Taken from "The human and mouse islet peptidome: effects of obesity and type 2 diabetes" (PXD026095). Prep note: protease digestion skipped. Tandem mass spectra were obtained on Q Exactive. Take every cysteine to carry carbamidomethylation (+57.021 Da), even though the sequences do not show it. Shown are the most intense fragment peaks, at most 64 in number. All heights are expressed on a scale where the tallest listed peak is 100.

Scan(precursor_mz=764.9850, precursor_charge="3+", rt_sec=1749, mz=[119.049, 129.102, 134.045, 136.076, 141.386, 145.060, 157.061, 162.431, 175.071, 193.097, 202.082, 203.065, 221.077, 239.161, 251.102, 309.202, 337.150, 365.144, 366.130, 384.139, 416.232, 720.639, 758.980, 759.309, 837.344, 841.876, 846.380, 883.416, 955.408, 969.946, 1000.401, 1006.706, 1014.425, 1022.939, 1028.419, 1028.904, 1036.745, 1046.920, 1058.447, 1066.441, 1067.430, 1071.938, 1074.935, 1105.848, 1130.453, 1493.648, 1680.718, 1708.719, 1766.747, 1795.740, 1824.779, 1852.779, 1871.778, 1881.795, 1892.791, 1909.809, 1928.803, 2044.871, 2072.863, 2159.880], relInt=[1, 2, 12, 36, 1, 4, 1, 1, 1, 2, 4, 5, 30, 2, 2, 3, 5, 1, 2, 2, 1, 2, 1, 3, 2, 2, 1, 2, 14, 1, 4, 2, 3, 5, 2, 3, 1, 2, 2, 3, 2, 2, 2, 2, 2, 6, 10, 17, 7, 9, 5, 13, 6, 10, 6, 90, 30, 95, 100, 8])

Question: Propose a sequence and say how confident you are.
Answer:
1. SGGYGGSRDYYSSRSQSGGYSD, 99%

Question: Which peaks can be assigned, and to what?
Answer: y1 at 134.045, y2 at 221.077, y3 at 384.139, y11 at 1130.453, y17 at 1871.778, y18 at 1928.803, y20^2 at 1074.935, b2 at 145.060, b3 at 202.082, b4 at 365.144, b9 at 837.344, b10 at 1000.401, b14 at 1493.648, b16 at 1708.719, b17 at 1795.740, b18 at 1852.779, b19 at 1909.809, b19^2 at 955.408, b20 at 2072.863, b21 at 2159.880, y2-H2O at 203.065, y3-H2O at 366.130, y20-NH3^2 at 1066.441, b19-NH3 at 1892.791, b20-NH3^2 at 1028.419, b21-NH3^2 at 1071.938, a4 at 337.150, a18 at 1824.779, a19 at 1881.795, a20 at 2044.871, parent-H2O^3 at 758.980, parent-NH3^3 at 759.309, int(SS-H2O) at 157.061, int(SS) at 175.071, int(YS) at 251.102, imm(Y) at 136.076

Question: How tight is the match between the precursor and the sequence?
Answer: The deviation from the calculated m/z of 764.9845 is +0.7 ppm.

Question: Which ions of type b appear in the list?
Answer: b2, b3, b4, b9, b10, b14, b16, b17, b18, b19, b20 and b21.

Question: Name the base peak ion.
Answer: m/z 2072.863 is due to b20, that is, the first 20 residues (SGGYGGSRDYYSSRSQSGGY), charge 1+.

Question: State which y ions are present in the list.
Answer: y1, y2, y3, y11, y17, y18 and y20.